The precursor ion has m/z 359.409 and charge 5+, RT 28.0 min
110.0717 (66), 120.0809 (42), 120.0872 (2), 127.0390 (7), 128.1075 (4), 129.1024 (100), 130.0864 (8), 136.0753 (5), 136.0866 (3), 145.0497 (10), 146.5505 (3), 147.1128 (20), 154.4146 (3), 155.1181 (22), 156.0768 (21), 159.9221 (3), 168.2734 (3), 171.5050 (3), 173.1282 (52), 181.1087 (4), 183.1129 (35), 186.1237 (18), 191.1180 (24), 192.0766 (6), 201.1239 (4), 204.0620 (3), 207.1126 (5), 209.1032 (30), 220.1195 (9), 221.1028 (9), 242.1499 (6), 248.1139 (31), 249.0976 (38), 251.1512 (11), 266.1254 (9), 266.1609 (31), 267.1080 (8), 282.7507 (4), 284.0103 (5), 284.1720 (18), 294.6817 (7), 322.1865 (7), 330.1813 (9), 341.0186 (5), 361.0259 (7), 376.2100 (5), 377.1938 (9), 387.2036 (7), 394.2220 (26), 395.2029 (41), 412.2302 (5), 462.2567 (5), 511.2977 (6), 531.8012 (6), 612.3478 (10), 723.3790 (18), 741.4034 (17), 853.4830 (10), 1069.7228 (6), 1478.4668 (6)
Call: KAFGKTVAHLQTVQHK (0.90)
PTMs: none
Molecular formula: C81H133N25O21
Share of listed intensity explained: 52%
Source protein: Long-chain specific acyl-CoA dehydrogenase, mitochondrial (ACADL, P28330)
Neutral mass: 1792.009 Da
Residues whose order the peaks leave open: K1-H9, L10-Q11
Peak labels: 129.1024 (y1-H2O), 110.0717 (imm(H)), 120.0809 (imm(F)), 395.2029 (y3-NH3), 183.1129 (b2-NH3), 266.1609 (y2-H2O), 394.2220 (y3-H2O), 147.1128 (y1), 723.3790 (y6-NH3), 284.1720 (y2), 612.3478 (y5), 853.4830 (y7), 330.1813 (b3-NH3), 130.0864 (y1-NH3), 322.1865 (internal AHL), 387.2036 (b4-NH3), 511.2977 (y4), 412.2302 (y3), 462.2567 (b9-NH3++)

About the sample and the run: Sample species: Homo sapiens. The protein sample was treated with trypsin for digestion. Peptides were fragmented with HCD.